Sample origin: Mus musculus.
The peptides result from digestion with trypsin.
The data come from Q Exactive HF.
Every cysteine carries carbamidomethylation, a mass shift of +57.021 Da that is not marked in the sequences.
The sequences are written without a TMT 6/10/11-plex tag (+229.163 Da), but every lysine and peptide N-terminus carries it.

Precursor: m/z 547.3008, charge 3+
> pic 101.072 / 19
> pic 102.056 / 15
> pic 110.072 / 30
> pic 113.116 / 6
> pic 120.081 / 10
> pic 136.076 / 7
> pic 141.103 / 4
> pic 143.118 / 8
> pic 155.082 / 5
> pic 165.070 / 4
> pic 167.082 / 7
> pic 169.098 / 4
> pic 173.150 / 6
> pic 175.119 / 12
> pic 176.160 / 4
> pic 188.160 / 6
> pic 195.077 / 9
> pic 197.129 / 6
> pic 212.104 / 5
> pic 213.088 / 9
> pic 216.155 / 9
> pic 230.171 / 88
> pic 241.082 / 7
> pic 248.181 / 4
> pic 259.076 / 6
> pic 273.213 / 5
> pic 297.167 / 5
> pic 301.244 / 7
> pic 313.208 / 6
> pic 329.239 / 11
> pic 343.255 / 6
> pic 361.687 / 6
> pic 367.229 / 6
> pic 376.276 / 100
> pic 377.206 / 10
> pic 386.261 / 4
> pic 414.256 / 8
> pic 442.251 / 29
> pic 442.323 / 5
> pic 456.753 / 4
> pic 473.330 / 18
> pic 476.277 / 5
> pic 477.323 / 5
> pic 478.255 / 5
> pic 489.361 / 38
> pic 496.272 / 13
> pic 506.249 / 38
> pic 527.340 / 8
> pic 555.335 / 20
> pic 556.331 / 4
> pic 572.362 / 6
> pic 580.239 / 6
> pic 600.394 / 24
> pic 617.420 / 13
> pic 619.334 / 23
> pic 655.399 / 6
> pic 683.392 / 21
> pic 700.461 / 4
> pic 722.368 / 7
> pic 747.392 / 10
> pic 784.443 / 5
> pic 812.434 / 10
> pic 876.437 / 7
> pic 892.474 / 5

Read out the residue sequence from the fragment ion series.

Given a precursor m/z of 547.3008 and a charge of 3+, the neutral mass equals 1638.881 Da.

For the y series, read from the C-terminus and start from water plus a proton (19.018):
y1 376.276: +357.258 = K(+229.16)
y2 489.361: +113.085 = L/I
y3 617.420: +128.059 = Q
Gap between the last y ion and the whole peptide (MH+): 1022.47 = a gap of unknown composition

Take a proton (1.007) as the start and read the b series from the N-terminus:
b1 377.206: +376.199 = M(+15.99) with the terminal +229.16
b2 506.249: +129.043 = E
b3 619.334: +113.085 = L/I
b4 747.392: +128.058 = Q
b5 876.437: +129.045 = E

Joining the ladders at b 876.437 and y 617.420: 147.04 = M(+15.99)

The peptide that matches is M(ox)ELQEM(ox)QLK, with a calculated mass of 1638.873 Da. Note that the steps do not separate L from I.

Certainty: 0.99
Fragment annotation: 376.28 = y1, 489.36 = y2, 617.42 = y3, 377.21 = b1, 506.25 = b2, 619.33 = b3, 747.39 = b4, 876.44 = b5, 600.39 = y3-NH3, 700.46 = y4-CH4SO, 442.25 = b2-CH4SO, 555.34 = b3-CH4SO, 683.39 = b4-CH4SO, 812.43 = b5-CH4SO, 478.26 = a2, 101.07 = immonium Q, 102.06 = immonium E, 230.17 = cleaved tag